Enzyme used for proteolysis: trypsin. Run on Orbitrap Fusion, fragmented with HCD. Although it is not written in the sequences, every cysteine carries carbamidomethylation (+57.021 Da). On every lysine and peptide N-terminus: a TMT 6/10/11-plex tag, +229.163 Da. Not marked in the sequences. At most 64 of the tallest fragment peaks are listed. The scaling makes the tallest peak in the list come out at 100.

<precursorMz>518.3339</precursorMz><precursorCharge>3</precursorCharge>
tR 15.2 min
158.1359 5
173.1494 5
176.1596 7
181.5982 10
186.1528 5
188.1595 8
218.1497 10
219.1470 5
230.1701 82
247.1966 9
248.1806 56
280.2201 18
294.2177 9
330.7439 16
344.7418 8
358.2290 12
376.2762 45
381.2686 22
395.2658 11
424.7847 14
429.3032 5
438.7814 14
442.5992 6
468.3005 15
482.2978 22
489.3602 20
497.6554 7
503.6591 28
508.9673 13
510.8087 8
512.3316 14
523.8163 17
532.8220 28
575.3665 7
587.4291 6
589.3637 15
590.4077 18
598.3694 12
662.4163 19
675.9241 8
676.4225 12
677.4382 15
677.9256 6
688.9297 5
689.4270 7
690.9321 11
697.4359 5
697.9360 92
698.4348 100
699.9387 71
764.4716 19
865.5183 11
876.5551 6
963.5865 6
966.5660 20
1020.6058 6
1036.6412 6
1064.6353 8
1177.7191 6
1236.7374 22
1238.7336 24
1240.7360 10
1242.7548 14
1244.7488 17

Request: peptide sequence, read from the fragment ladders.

The precursor m/z of 518.3339 at charge 3+ translates to a neutral mass of 1551.980 Da.

y series, C-terminal residue first, counted from water plus a proton (19.018):
y1 376.2762: +357.2584 = K(+229.16)
y2 489.3602: +113.0840 = L/I
y3 590.4077: +101.0475 = T
y4 677.4382: +87.0305 = S
y5 764.4716: +87.0334 = S
y6 865.5183: +101.0467 = T
y7 966.5660: +101.0477 = T
Last y -> MH+ (whole peptide): 586.42 = K(+229.16) with the terminal +229.16

The b-ion series, read from the N-terminus, with a start of 1.007 (one proton):
b1 587.4291: +586.4218 = K(+229.16) with the terminal +229.16
b? 876.5551: +289.1260 = an unassigned stretch
b? 963.5865: +87.0314 = S
b? 1064.6353: +101.0488 = T
b? 1177.7191: +113.0838 = L/I
From the final b ion to the whole peptide (MH+ minus water): 357.26 = K(+229.16)

Match = KTTSSTLK, mass (calc.) = 1551.980 Da. Note that the steps do not separate L from I.

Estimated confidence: 99%
Explained peaks: 230.1701 = whole tag; 294.2177 = b(1) 2+; 344.7418 = b(2) 2+; 376.2762 = y(1); 395.2658 = b(3) 2+; 438.7814 = b(4) 2+; 482.2978 = b(5) 2+; 489.3602 = y(2); 512.3316 = p-H2O 3+; 523.8163 = b(6)-H2O 2+; 532.8220 = b(6) 2+; 587.4291 = b(1); 589.3637 = b(7) 2+; 590.4077 = y(3); 677.4382 = y(4); 764.4716 = y(5); 865.5183 = y(6); 876.5551 = b(4); 963.5865 = b(5); 966.5660 = y(7); 1036.6412 = a(6); 1064.6353 = b(6); 1177.7191 = b(7)